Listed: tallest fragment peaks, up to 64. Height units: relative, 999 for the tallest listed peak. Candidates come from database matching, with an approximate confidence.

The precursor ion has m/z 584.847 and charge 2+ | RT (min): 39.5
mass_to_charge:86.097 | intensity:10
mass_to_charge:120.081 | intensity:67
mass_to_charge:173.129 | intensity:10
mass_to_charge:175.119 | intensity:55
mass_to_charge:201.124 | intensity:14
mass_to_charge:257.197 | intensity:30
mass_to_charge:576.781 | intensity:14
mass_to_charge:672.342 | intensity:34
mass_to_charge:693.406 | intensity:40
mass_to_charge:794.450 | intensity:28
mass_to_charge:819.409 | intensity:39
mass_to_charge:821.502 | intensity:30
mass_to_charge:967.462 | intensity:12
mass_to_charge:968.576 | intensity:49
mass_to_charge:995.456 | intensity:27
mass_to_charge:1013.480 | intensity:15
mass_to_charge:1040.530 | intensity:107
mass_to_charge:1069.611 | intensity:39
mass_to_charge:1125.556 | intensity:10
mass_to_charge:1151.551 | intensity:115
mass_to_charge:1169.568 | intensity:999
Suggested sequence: VTFKNYIKR
Assignment confidence: secure
Next best: none in contention
Calculated monoisotopic mass: 1167.6764 Da | Share of listed intensity explained: 18% | Bond coverage: 5 of 8 | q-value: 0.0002 | Protein's organism: Homo sapiens | Neutral mass: 1167.679 Da
Peak labels: [(120.081, "imm(F)"), (175.119, "y1"), (968.576, "y7"), (693.406, "y5"), (1069.611, "y8"), (821.502, "y6"), (201.124, "b2"), (173.129, "a2"), (86.097, "imm(L/I)")]

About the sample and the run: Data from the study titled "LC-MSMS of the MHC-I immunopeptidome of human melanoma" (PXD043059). The analysed material came from Homo sapiens. Enzyme field: none; sample not digested. The peptides were measured on orbitrap.